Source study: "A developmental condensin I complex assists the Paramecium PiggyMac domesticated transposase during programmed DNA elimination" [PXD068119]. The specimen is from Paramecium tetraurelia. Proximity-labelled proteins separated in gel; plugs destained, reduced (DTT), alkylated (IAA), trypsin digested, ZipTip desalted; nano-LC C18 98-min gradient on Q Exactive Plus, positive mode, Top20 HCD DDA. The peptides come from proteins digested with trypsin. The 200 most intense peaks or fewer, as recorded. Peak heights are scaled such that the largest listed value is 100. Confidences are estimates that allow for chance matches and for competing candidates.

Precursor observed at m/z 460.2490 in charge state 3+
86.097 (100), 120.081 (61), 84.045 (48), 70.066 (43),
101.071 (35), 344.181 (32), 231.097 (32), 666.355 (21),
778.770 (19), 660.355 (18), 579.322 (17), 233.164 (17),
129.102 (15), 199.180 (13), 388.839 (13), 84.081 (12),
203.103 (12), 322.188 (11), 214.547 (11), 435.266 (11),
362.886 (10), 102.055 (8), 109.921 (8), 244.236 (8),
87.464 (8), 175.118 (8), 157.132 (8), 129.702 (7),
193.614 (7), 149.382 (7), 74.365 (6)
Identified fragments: 86.097 -> imm(L/I), 120.081 -> imm(F), 84.045 -> imm(E-H2O), 101.071 -> imm(Q), 344.181 -> b3, 231.097 -> b2, 666.355 -> y6, 579.322 -> y5, 203.103 -> a2, 322.188 -> y2, 435.266 -> y3, 102.055 -> imm(E), 175.118 -> y1
Match: TELIQQSGSLFR
Confidence in the match: confident
Molecular formula: C60H99N17O20; Calculated mass: 1377.7252 Da; Explained intensity: 64%; Measured neutral mass: 1377.725 Da; Residues the ladder does not order: T1-E2, I4-Q6, G8-S9